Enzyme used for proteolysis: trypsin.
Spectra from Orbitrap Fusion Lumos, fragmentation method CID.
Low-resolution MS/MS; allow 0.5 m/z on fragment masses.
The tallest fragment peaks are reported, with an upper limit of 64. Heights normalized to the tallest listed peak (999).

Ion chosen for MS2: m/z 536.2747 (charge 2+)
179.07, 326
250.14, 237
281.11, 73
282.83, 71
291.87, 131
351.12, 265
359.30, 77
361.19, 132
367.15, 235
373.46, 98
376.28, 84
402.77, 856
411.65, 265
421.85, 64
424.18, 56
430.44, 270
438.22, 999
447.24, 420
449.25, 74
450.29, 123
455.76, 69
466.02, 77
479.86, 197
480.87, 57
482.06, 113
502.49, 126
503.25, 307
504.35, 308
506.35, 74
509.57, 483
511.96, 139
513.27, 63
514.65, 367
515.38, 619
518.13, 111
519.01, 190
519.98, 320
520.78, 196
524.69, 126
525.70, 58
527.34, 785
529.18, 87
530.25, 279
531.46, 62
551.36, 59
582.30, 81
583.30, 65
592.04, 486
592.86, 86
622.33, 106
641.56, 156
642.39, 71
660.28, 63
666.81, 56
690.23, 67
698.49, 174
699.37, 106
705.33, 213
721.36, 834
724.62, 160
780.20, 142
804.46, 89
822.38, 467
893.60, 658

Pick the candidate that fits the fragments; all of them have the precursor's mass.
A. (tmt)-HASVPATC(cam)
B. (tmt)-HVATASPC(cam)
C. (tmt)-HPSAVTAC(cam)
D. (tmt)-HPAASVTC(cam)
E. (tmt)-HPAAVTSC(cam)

(C)

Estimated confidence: 98%
Fragment annotation: 721.36 b5, 527.34 prec-H2O++, 893.60 b7, 822.38 b6, 179.07 y1, 351.12 y3, 250.14 y2, 367.15 b1, 705.33 y7, 450.29 y4, 622.33 b4, 804.46 b6-H2O, 551.36 b3